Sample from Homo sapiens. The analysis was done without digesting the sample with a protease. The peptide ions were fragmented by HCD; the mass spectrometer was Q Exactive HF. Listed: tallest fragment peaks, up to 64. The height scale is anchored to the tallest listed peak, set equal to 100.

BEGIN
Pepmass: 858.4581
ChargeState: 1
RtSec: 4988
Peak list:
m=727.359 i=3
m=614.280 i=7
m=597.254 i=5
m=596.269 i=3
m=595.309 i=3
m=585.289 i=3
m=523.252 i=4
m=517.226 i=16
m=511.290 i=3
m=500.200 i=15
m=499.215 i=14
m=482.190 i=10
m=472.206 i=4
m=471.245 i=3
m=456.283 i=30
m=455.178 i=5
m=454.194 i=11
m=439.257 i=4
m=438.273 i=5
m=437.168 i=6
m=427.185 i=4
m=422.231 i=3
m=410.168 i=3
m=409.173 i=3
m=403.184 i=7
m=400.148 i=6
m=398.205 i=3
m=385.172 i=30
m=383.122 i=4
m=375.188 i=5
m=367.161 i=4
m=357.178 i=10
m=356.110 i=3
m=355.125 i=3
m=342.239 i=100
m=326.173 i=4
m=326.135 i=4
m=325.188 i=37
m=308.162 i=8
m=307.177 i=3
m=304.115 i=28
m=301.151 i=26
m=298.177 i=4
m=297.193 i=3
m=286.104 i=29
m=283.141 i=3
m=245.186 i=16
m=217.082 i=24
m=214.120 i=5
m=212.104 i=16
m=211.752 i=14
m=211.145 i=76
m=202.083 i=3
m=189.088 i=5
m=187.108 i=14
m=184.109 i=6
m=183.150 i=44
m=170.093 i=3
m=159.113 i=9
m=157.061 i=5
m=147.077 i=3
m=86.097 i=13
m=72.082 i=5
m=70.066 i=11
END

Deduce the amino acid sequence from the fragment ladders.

The precursor appears at m/z 858.4581 with charge 1+; its neutral mass is 857.451 Da.

y ladder from the C-terminus, baseline water + proton = 19.018:
y2 245.186: +226.168 = possibly L/I + L/I
y3 342.239: +97.053 = P
y4 456.283: +114.044 = N
What remains between the final y ion and the whole peptide (MH+)? 402.18 = an unread stretch

b ions read from the N-terminal end; the starting point is a proton (1.007):
b2 217.082: +216.075 = a gap that could be C + L/I, or D + T, or E + S
b3 304.115: +87.033 = S
b4 403.184: +99.069 = V
b5 517.226: +114.042 = N
b6 614.280: +97.054 = P
b7 727.359: +113.079 = L/I
Step from the final b ion to the whole peptide (MH+ - H2O): 113.09 = L/I

So far the sequence reads <gap 216.075>SVNPLL, with masses in place of the unread parts. Leu and Ile weigh the same, so both are written L.

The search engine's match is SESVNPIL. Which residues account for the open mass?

216.075: SE, 216.075 by calculation
Calculated mass 857.449 Da; observed 857.451 Da.

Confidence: firm
Fragment matches:
Imm-P 70.066
Imm-V 72.082
Imm-L/I 86.097
internal-SV-CO 159.113
internal-PI-CO 183.150
internal-NP-CO 184.109
internal-SV 187.108
a2 189.088
internal-PI 211.145
internal-NP 212.104
internal-VN 214.120
b2 217.082
y2 245.186
internal-SVN-H2O 283.141
internal-SVN 301.151
b3 304.115
internal-NPI 325.188
y3 342.239
a4 375.188
b4-H2O 385.172
internal-SVNP 398.205
b4 403.184
y4-H2O 438.273
y4-NH3 439.257
y4 456.283
b5-H2O 499.215
b5-NH3 500.200
b5 517.226
b6-H2O 596.269
b6-NH3 597.254
b6 614.280
b7 727.359